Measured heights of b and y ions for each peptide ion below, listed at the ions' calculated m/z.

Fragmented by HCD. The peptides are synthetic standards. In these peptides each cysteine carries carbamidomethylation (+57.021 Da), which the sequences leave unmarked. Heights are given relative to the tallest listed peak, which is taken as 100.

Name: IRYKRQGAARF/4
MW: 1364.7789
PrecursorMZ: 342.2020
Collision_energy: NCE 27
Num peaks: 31
135.60 1 b2(2+)
166.09 4 y1
197.12 1 y3(2+)
232.63 2 y4(2+)
239.82 3 b5(3+)
261.15 1 y5(2+)
270.19 11 b2
281.18 1 b4(2+)
282.51 1 b6(3+)
301.52 3 b7(3+)
311.85 1 y8(3+)
322.19 19 y2
325.19 5 b8(3+)
348.87 1 b9(3+)
359.23 6 b5(2+)
366.21 7 y9(3+)
393.22 86 y3
400.91 5 b10(3+)
403.23 32 y7(2+)
418.24 100 y10(3+)
423.26 6 b6(2+)
433.26 3 b3
451.77 12 b7(2+)
464.26 17 y4
467.27 13 y8(2+)
487.29 7 b8(2+)
521.28 13 y5
522.81 3 b9(2+)
548.80 12 y9(2+)
561.35 2 b4
649.34 3 y6

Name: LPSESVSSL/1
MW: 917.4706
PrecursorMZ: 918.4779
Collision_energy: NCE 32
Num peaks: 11
211.14 60 b2
219.13 15 y2
298.18 35 b3
306.17 13 y3
427.22 82 b4
492.27 13 y5
514.25 100 b5
613.32 58 b6
700.35 40 b7
787.38 26 b8
805.39 88 y8

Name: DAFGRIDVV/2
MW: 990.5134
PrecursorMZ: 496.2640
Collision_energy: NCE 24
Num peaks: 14
118.09 51 y1
187.07 48 b2
217.15 14 y2
334.14 11 b3
388.19 14 b7(2+)
403.23 55 y7(2+)
437.72 18 b8(2+)
547.26 5 b5
601.37 2 y5
658.39 74 y6
660.35 9 b6
775.37 77 b7
805.46 100 y7
874.44 93 b8

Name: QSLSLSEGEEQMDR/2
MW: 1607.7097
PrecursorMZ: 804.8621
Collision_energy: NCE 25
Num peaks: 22
175.12 10 y1
216.10 15 b2
290.15 6 y2
329.18 19 b3
416.21 11 b4
421.19 9 y3
529.30 3 b5
540.72 2 y9(2+)
549.24 8 y4
597.26 2 y10(2+)
640.77 3 y11(2+)
678.29 10 y5
697.32 8 y12(2+)
745.37 3 b7
807.33 7 y6
864.35 43 y7
993.39 40 y8
1080.43 100 y9
1193.51 23 y10
1280.54 34 y11
1393.63 12 y12
1480.66 2 y13

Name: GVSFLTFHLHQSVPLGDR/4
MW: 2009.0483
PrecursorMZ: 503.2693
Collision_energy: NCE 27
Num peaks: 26
157.10 26 b2
175.12 8 y1
244.13 2 b3
279.16 37 y5(2+)
347.17 16 y3
460.25 12 y4
502.93 7 y13(3+)
504.76 3 y9(2+)
540.63 6 y14(3+)
557.30 100 y5
561.31 5 y10(2+)
589.65 3 y15(3+)
612.65 9 b17(3+)
618.66 37 y16(3+)
629.84 12 y11(2+)
634.33 2 b11(2+)
656.37 3 y6
677.85 6 b12(2+)
703.37 19 y12(2+)
727.38 3 b13(2+)
743.40 12 y7
753.89 55 y13(2+)
810.44 59 y14(2+)
871.46 6 y8
883.97 2 y15(2+)
1008.52 6 y9

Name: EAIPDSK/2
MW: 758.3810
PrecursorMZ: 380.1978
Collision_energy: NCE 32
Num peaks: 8
147.11 25 y1
201.09 17 b2
223.62 19 y4(2+)
234.14 98 y2
349.17 25 y3
446.22 100 y4
559.31 6 y5
630.35 1 y6

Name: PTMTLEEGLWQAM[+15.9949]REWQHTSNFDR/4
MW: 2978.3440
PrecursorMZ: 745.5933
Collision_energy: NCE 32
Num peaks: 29
175.12 88 y1
199.11 100 b2
276.13 14 y4(2+)
431.20 20 b4
438.70 30 y7(2+)
551.26 12 y4
638.29 53 y5
669.97 11 y15(3+)
673.32 19 b6
738.34 24 y11(2+)
739.34 77 y6
802.37 15 b7
812.70 17 y19(3+)
847.38 31 y13(2+)
848.39 13 b21(3+)
850.39 29 y20(3+)
859.39 23 b8
876.40 54 y7
884.07 26 y21(3+)
895.42 18 b15(2+)
911.41 33 y14(2+)
927.76 14 y22(3+)
972.47 15 b9
988.46 21 b16(2+)
1004.45 64 y15(2+)
1089.50 27 y17(2+)
1154.02 23 y18(2+)
1218.54 20 y19(2+)
1325.61 21 y21(2+)

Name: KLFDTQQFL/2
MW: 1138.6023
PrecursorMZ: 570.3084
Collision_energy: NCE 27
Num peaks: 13
132.10 22 y1
242.19 5 b2
279.17 43 y2
367.20 10 b6(2+)
389.25 9 b3
407.23 5 y3
431.23 19 b7(2+)
504.28 8 b4
504.76 8 b8(2+)
605.33 9 b5
733.39 28 b6
861.45 100 b7
1008.51 31 b8

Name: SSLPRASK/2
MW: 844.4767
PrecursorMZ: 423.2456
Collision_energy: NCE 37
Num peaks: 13
147.11 17 y1
175.07 17 b2
234.14 2 y2
279.67 11 y5(2+)
305.18 3 y3
336.21 4 y6(2+)
461.28 4 y4
541.31 20 b5
558.34 100 y5
612.35 2 b6
671.42 20 y6
699.38 1 b7
758.45 8 y7

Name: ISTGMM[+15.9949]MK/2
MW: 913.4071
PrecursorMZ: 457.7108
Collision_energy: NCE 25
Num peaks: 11
147.11 3 y1
201.12 34 b2
278.15 3 y2
307.13 1 y5(2+)
357.65 11 y6(2+)
401.17 2 y7(2+)
425.19 4 y3
556.23 6 y4
613.25 32 y5
714.30 89 y6
801.33 100 y7

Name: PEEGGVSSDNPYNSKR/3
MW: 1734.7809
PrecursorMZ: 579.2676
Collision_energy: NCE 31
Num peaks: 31
175.12 17 y1
227.10 46 b2
303.21 4 y2
334.18 3 y5(2+)
356.15 26 b3
382.71 82 y6(2+)
390.25 17 y3
413.17 6 b4
439.73 17 y7(2+)
470.19 16 b5
497.24 2 y8(2+)
504.29 47 y4
540.76 7 y9(2+)
569.26 34 b6
584.27 18 y10(2+)
633.81 5 y11(2+)
656.29 13 b7
662.32 8 y12(2+)
667.35 39 y5
690.83 24 y13(2+)
743.32 5 b8
755.35 35 y14(2+)
764.40 100 y6
819.87 22 y15(2+)
858.35 32 b9
878.45 26 y7
972.39 23 b10
993.47 11 y8
1080.51 13 y9
1167.54 25 y10
1380.65 2 y13

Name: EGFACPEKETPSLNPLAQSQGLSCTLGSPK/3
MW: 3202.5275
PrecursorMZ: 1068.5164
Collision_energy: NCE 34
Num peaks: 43
147.11 14 y1
187.07 16 b2
244.17 87 y2
331.20 33 y3
334.14 44 b3
388.22 48 y4
405.18 23 b4
501.30 30 y5
510.26 4 y10(2+)
565.21 30 b5
575.25 5 b10(2+)
602.35 32 y6
623.77 3 b11(2+)
662.26 3 b6
667.29 7 b12(2+)
723.83 3 b13(2+)
762.38 36 y7
780.85 17 b14(2+)
791.30 6 b7
822.42 21 y16(2+)
829.38 14 b15(2+)
849.41 85 y8
919.40 6 b8
921.44 4 b17(2+)
962.50 24 y9
979.50 13 y19(2+)
985.47 3 b18(2+)
1019.52 100 y10
1048.44 20 b9
1147.58 32 y11
1149.49 51 b10
1234.61 77 y12
1246.54 3 b11
1320.17 4 y25(2+)
1333.57 8 b12
1362.67 41 y13
1433.71 48 y14
1435.70 9 y27(2+)
1446.66 9 b13
1546.79 8 y15
1560.70 33 b14
1643.84 17 y16
1757.89 3 y17

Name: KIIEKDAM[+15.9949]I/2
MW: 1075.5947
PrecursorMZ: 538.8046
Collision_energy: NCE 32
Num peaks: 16
132.10 10 y1
242.19 38 b2
279.14 22 y2
350.17 7 y3
355.27 18 b3
364.22 1 b6(2+)
399.74 3 b7(2+)
418.22 1 y7(2+)
484.31 13 b4
593.30 25 y5
722.34 35 y6
727.43 5 b6
798.47 6 b7
835.42 100 y7
945.51 3 b8
948.51 31 y8

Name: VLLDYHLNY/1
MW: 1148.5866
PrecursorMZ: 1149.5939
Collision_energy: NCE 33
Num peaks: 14
213.16 12 b2
296.12 3 y2
326.24 3 b3
409.21 4 y3
441.27 21 b4
546.27 46 y4
604.33 13 b5
709.33 18 y5
741.39 100 b6
824.36 8 y6
854.48 45 b7
937.44 6 y7
968.52 19 b8
1050.53 3 y8